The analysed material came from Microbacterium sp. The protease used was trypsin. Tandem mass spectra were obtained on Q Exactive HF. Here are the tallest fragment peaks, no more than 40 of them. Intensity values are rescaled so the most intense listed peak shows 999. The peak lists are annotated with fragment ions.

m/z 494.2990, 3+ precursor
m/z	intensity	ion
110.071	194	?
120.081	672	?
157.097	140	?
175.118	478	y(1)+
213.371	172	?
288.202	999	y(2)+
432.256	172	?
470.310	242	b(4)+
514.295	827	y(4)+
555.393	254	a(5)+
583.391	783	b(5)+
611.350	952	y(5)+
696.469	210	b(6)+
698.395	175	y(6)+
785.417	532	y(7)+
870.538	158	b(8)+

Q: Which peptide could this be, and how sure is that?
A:
  LRLSILSSPPELR (0.99)